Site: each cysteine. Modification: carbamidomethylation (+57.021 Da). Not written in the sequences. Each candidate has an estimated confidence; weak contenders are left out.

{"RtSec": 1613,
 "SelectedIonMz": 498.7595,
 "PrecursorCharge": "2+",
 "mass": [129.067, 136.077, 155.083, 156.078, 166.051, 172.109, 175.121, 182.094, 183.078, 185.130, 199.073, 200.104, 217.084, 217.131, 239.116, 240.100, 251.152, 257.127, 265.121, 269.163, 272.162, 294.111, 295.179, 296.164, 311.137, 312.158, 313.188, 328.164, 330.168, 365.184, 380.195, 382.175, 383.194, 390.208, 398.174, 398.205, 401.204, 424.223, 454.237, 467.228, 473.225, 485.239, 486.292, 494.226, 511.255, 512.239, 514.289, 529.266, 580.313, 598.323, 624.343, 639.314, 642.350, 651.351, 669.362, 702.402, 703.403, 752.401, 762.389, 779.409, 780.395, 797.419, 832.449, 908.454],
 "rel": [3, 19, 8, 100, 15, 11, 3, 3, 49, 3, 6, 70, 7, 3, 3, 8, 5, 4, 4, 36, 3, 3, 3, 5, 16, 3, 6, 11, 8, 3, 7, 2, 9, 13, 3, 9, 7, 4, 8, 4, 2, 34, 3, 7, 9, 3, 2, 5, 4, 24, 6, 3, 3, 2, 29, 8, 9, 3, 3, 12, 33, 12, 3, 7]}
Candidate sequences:
* AQQALSELH | confident, 99%
Modified residues: none | Calculated monoisotopic mass: 995.5036 Da | Precursor mass error: +0.8 ppm | Intensity explained: 77% | Backbone bonds with an ion: 7 of 8 | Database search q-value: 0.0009 | Observed mass: 995.504 Da | Order not shown by the fragments: A1-Q2
Annotation: 156.078: y1; 200.104: b2; 183.078: b2-NH3; 269.163: y2; 485.239: y4; 780.395: y7-NH3; 669.362: y6; 598.323: y5; 311.137: b3-NH3; 390.208: y7-H2O++; 797.419: y7; 779.409: y7-H2O; 172.109: a2; 328.164: b3; 398.205: y3; 330.168: int(LSE); 454.237: y8-H2O++; 908.454: y8-NH3; 380.195: y3-H2O; 401.204: int(ALSE); 217.084: int(SE); 313.188: int(QAL); 199.073: int(SE-H2O); 251.152: y2-H2O; 467.228: y4-H2O; 580.313: y5-H2O; 257.127: int(QQ); 185.130: int(AL); 312.158: int(LSE-H2O); 182.094: b2-H2O; 272.162: int(ALS); 382.175: b4-NH3; 651.351: y6-H2O

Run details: Digestion was done with trypsin. Tandem mass spectra were obtained on Orbitrap Exploris 480 by means of HCD fragmentation.